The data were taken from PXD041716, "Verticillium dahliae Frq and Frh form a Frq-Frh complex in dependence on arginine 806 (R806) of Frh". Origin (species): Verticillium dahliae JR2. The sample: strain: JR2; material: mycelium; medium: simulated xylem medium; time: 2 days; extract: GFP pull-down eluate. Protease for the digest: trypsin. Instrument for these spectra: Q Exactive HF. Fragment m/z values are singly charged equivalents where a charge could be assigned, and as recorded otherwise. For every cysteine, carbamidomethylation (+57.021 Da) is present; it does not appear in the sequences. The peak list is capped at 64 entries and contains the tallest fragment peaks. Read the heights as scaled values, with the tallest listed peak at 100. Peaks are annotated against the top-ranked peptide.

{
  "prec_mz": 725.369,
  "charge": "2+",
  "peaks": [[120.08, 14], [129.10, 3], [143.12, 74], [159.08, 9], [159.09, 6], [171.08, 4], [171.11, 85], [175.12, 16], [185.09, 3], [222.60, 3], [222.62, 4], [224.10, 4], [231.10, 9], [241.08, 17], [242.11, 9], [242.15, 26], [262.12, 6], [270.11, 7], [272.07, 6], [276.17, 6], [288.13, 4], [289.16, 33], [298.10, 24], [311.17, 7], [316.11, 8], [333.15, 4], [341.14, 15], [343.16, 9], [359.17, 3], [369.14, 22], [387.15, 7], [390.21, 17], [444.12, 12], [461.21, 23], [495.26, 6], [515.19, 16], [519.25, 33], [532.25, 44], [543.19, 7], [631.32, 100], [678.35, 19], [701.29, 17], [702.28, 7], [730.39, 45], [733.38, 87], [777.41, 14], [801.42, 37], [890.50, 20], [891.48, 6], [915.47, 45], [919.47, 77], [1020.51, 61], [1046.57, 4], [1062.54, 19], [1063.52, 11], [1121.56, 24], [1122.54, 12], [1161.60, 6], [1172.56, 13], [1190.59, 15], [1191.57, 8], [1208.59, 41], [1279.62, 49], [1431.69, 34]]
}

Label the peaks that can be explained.
143.12 -> a2, 159.08 -> int. AS, 159.09 -> imm. W, 171.11 -> b2, 175.12 -> y1, 242.15 -> b3, 276.17 -> y2, 288.13 -> int. TW, 311.17 -> b4-18, 390.21 -> y3, 519.25 -> y4, 733.38 -> y6, 919.47 -> y7, 1020.51 -> y8, 1121.56 -> y9, 1190.59 -> y10-18, 1191.57 -> y10-17, 1208.59 -> y10, 1279.62 -> y11

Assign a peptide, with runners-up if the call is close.
AVASTTWTIENTR [almost certain]

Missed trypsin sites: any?
Missed cleavages: none.

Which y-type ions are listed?
y1, y2, y3, y4, y6, y7, y8, y9, y10 and y11.